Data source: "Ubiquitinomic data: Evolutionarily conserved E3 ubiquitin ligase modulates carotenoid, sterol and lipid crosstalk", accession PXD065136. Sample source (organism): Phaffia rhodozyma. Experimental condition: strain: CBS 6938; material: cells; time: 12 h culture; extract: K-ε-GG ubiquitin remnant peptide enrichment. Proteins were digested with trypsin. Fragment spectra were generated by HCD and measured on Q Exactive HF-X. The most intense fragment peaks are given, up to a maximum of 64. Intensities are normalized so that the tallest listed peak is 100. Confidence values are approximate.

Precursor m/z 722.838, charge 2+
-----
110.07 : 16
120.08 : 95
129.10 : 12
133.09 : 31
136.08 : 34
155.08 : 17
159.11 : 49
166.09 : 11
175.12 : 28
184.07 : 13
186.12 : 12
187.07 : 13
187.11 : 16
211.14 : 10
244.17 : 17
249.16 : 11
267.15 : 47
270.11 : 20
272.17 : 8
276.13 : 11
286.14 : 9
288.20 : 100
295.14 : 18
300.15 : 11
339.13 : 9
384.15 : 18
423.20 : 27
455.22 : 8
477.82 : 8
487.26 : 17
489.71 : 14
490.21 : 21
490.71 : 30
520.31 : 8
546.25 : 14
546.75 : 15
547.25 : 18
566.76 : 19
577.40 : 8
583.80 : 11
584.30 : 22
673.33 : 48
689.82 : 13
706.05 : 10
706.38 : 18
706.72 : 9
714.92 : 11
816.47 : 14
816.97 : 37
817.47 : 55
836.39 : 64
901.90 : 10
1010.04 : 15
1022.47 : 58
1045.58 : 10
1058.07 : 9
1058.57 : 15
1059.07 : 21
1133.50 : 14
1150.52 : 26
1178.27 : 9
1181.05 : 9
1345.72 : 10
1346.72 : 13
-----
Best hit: FFQWYGEQSPR
Confidence: high
Could also be: nothing close
Calculated monoisotopic mass: 1443.6571 Da | Bond coverage: 7 of 10 | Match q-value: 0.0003
Interpreted peaks: 120.08 (imm(F)), 136.08 (imm(Y)), 175.12 (y1), 267.15 (a2), 272.17 (y2), 295.14 (b2), 423.20 (b3), 487.26 (y4), 566.76 (y9-H2O 2+), 673.33 (y6), 836.39 (y7), 1022.47 (y8), 1133.50 (y9-NH3), 1150.52 (y9)